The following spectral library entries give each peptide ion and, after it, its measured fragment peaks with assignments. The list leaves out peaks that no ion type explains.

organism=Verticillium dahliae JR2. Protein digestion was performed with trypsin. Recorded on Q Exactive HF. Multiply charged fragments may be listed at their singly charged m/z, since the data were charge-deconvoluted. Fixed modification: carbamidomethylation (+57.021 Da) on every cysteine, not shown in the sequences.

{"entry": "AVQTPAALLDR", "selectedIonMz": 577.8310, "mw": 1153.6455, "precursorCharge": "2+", "mz_values": [84.045,86.097,101.072,141.102,143.118,169.097,171.113,175.119,202.119,212.103,228.135,230.113,240.132,299.172,378.223,400.221,403.231,516.312,587.354,658.390,738.412,755.442,856.488,966.533,967.526,984.548], "intensity_values": [14,37,20,5,36,7,18,21,5,11,2,12,2,12,7,6,5,5,8,10,2,100,31,2,6,13], "assignment": ["immonium Q-NH3","immonium L/I","immonium Q","PA-CO internal","a2","PA internal","b2","y1","QT-CO internal","QT-H2O internal","VQ internal","QT internal","PAA internal","b3","y7²⁺","b4","y3","y4","y5","y6","y7-NH3","y7","y8","y9-H2O","y9-NH3","y9"]}
Estimated probability: 99%

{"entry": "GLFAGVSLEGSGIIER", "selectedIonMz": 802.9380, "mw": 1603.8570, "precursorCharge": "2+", "mz_values": [120.081,143.118,171.113,175.119,274.103,300.157,318.181,387.186,587.343,731.406,860.448,973.542,1060.564,1159.637,1216.659,1287.685], "intensity_values": [98,17,21,32,15,6,17,7,16,37,38,26,100,19,37,22], "assignment": ["immonium F","a2","b2","y1","EGS internal","LEG internal","b3","SLEG internal","y5","y7","y8","y9","y10","y11","y12","y13"]}
Estimated probability: 99%

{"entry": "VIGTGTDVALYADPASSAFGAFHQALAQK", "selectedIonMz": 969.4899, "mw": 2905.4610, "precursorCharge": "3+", "mz_values": [213.086,213.159,256.130,258.147,270.180,277.155,346.210,350.134,399.223,530.330,626.308,658.390,679.349,725.381,795.449,796.423,815.927,908.944,942.517,1070.568,1082.528,1288.672,1375.696,1462.731,1630.833,1745.849,1816.895,1979.965], "intensity_values": [9,12,10,13,8,9,16,17,9,9,10,12,13,11,16,19,82,15,29,44,35,35,34,34,100,15,12,13], "assignment": ["DP internal","b2","PAS internal","y2-NH3","b3","LY internal","y3","YAD internal","DVAL internal","y5","b7-H2O","y6","y13-H2O²⁺","b8-H2O","y7","b9-H2O","y16²⁺","y18²⁺","y8","y10","y21²⁺","y12","y13","y14","y16","y17","y18","y19"]}
Estimated probability: 99%